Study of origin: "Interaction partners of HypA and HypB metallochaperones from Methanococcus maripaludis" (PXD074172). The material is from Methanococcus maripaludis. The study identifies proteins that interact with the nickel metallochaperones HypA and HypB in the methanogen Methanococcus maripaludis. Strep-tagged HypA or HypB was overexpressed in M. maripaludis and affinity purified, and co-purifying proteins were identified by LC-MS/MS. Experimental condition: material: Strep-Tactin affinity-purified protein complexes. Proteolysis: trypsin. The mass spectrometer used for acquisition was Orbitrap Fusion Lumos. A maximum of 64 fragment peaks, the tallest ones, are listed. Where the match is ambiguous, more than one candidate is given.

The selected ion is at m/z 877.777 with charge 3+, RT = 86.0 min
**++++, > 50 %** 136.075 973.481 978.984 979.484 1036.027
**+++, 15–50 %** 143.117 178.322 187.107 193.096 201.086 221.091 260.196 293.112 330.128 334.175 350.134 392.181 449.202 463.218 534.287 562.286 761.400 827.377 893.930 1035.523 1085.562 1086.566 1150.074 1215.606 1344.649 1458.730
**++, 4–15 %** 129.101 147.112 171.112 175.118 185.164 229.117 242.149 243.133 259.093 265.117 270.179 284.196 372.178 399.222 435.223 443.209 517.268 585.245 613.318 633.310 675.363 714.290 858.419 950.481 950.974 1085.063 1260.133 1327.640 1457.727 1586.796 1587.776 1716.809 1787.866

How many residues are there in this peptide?
The peptide has 23 residues.

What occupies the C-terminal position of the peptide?
Lysine, K.

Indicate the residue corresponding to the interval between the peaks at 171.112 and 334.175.
Peak-to-peak difference 163.063; matches tyrosine (Y), residue mass 163.063.

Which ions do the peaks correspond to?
{"y1 +K": 147.112, "y2 +L": 260.196, "y5 +EDE": 633.310, "y6 +K": 761.400, "y8 +PD": 973.481, "y9 +L": 1086.566, "y10 +E": 1215.606, "y11 +E": 1344.649, "y12 +I": 1457.727, "y13 +E": 1586.796, "y14++ +E": 858.419, "y15++ +A": 893.930, "y16++ +I": 950.481, "y17++ +G": 978.984, "y18++ +L": 1035.523, "y19++ +V": 1085.063, "b2 +LG": 171.112, "b3 +Y": 334.175, "b4 +E": 463.218, "b5 +V": 562.286, "b6 +L": 675.363, "y1-H2O": 129.101, "y11-NH3": 1327.640, "a2": 143.117, "a4": 435.223, "a5": 534.287, "internal GY-CO": 193.096, "internal AE": 201.086, "internal GY": 221.091, "internal EV": 229.117, "internal GIA": 242.149, "internal EI": 243.133, "internal EE": 259.093, "internal YE-CO": 265.117, "internal VLG": 270.179, "internal LGI": 284.196, "internal YE": 293.112, "internal AEE": 330.128, "internal GYE": 350.134, "internal EEI": 372.178, "internal YEV": 392.181, "internal EVLG": 399.222, "internal IAEE": 443.209, "internal GYEV": 449.202, "internal PDKEDE": 714.290, "imm(Y)": 136.075, "y17++ 13C": 979.484, "y18++ 13C": 1036.027, "y12 13C": 1458.730}

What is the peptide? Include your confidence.
LGYEVLGIAEEIEELPDKEDELK
Est. probability: 99%
Runners-up: -

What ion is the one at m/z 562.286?
m/z 562.286 = b5; the first 5 residues (LGYEV), charge 1+.

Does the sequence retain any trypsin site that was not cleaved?
After K18; 1 in total.